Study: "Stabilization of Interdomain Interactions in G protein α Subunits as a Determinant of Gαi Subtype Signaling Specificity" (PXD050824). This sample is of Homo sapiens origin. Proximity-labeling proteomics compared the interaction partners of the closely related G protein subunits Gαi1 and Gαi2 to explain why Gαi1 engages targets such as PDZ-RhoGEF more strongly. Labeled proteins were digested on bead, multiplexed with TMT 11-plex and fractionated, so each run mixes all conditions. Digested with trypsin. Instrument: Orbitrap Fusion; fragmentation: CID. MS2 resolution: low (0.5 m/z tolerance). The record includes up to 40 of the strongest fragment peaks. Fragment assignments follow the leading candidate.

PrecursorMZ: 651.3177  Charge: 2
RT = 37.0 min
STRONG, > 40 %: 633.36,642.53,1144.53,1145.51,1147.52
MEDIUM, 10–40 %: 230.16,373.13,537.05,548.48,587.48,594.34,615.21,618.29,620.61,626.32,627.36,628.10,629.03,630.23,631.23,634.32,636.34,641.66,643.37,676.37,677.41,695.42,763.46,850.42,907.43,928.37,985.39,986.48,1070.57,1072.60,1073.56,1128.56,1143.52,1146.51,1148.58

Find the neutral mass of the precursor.
The value is 1300.621 Da, the product of (m/z − 1.00728) and 2.

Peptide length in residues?
Its length is 11 residues.

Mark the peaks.
b4 = 548.48, y6 = 626.32, parent-H2O++ = 642.53, b5 = 676.37, b5 M+1 = 677.41, b6 = 763.46, b7 = 850.42, b8 = 907.43, y9 = 928.37, y10 = 985.39, b9 = 1070.57

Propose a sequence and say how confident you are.
(tmt)-SGSSQSSGYGR
Probability correct: 99%

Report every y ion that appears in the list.
y6, y9 and y10.

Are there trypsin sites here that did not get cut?
None.